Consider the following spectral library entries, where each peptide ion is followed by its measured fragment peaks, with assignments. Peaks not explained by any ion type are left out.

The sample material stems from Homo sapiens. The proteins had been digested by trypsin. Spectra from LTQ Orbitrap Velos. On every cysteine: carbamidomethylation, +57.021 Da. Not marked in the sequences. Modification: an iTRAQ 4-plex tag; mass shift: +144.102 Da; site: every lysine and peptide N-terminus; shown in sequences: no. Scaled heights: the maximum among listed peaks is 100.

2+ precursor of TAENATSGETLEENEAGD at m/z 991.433
<pre>
102.055 / 14 imm(E)
129.066 / 13 internal-AG
134.045 / 18 y1+
145.109 / 10 intact tag
187.144 / 20 internal-TL-CO
191.066 / 31 y2+
215.139 / 22 internal-TL
218.162 / 17 a1+
241.082 / 26 internal-EE-H2O
243.134 / 15 internal-LE
244.093 / 64 y3-H2O+
246.157 / 27 b1+
259.093 / 15 internal-EE
297.120 / 12 internal-AEN-H2O
315.130 / 17 internal-AEN
317.194 / 15 b2+
373.136 / 14 y4-H2O+
418.241 / 10 a3+
446.237 / 43 b3+
560.279 / 100 b4+
603.322 / 14 a5+
631.317 / 83 b5+
714.354 / 33 b6-H2O+
732.365 / 28 b6+
801.386 / 13 b7-H2O+
819.397 / 14 b7+
876.418 / 10 b8+
</pre>
Posterior probability: 0.99

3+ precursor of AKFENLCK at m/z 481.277
<pre>
120.081 / 15 imm(F)
188.151 / 9 a1+
216.146 / 11 b1+
244.676 / 15 b2++
291.215 / 31 y1+
382.732 / 28 b4++
431.240 / 21 b5-NH3++
439.754 / 100 b5++
451.246 / 92 y2+
475.274 / 29 prec-H2O+++
475.605 / 88 prec-NH3+++
488.343 / 10 b2+
496.295 / 20 b6++
564.331 / 39 y3+
613.845 / 19 y7++
661.346 / 7 y4-NH3+
678.374 / 32 y4+
764.459 / 9 b4+
790.388 / 7 y5-NH3+
807.417 / 10 y5+
878.496 / 20 b5+
</pre>
Posterior probability: 0.99

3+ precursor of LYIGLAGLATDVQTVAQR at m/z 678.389
<pre>
175.119 / 21 y1+
303.177 / 17 y2+
374.215 / 27 y3+
421.257 / 20 b2+
473.281 / 27 y4+
534.344 / 20 b3+
574.333 / 63 y5+
591.361 / 74 b4+
702.393 / 58 y6+
704.452 / 53 b5+
775.486 / 40 b6+
801.457 / 31 y7+
832.505 / 100 b7+
916.496 / 29 y8+
1017.533 / 18 y9+
</pre>
Posterior probability: 0.99

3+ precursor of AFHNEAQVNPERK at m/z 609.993
<pre>
110.071 / 86 imm(H)
188.151 / 32 a1+
216.146 / 46 b1+
291.215 / 87 y1+
307.662 / 32 b4++
337.209 / 25 y4++
363.215 / 27 b2+
372.183 / 58 b5++
407.701 / 53 b6++
471.731 / 56 b7++
500.274 / 33 b3+
543.313 / 50 y8++
604.321 / 33 prec-NH3+++
607.834 / 31 y9++
664.855 / 100 y10++
673.412 / 76 y4+
733.385 / 82 y11++
743.357 / 26 b5+
787.453 / 59 y5+
806.921 / 44 y12++
886.529 / 34 y6+
</pre>
Posterior probability: 0.99

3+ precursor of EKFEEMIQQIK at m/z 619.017
<pre>
120.081 / 29 imm(F)
246.157 / 10 a1+
291.215 / 93 y1+
404.299 / 43 y2+
411.734 / 27 b4++
444.264 / 15 y6-NH3++
476.256 / 100 b5++
514.350 / 10 y3-H2O+
515.332 / 26 y3-NH3+
532.360 / 11 y3+
541.776 / 69 b6++
598.320 / 13 b7++
613.341 / 8 prec-NH3+++
642.407 / 9 y4-H2O+
643.390 / 36 y4-NH3+
660.417 / 15 y4+
662.348 / 10 b8++
773.504 / 7 y5+
951.505 / 17 b5+
1082.543 / 10 b6+
</pre>
Posterior probability: 0.99